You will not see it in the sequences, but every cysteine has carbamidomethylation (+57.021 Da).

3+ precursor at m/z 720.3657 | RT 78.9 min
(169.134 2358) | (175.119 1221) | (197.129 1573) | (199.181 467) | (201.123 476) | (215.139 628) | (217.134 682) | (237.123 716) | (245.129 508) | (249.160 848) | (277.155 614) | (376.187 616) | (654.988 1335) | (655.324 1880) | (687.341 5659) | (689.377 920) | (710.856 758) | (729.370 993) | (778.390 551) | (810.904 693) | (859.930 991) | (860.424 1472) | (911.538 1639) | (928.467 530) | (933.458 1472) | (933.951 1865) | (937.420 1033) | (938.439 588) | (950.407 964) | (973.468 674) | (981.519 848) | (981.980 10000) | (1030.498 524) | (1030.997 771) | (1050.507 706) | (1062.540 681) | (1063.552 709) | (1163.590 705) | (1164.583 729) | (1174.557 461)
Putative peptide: VPPFYYRPTFSDCQLLR
How sure: 90%
PTMs: only the fixed ones; Formula: C101H147N25O26S; Precursor error: +3.8 ppm; Matched intensity: 62%; Backbone bonds with an ion: 7 of 16; From protein: ArfGAP with dual PH domains 1 (Adap1, E9PY16); Protein positions: 89-105; Species: Mus musculus
Labelled peaks:
175.12 → y1
689.38 → y5
778.39 → y12 2+
859.93 → y13 2+
933.46 → y14 2+
981.98 → y15 2+
654.99 → y15 3+
1030.50 → y16 2+
687.34 → y16 3+
197.13 → b2
973.47 → y15-NH3 2+
169.13 → a2
655.32 → y15 3+ M+1
860.42 → y13 2+ M+1
1031.00 → y16 2+ M+1

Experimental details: The sample originates from Mus musculus. Sample details: material: brain tryptic digest; dose: 100 ng peptide injected. Digest: trypsin. How were the spectra acquired? On Q Exactive, using HCD.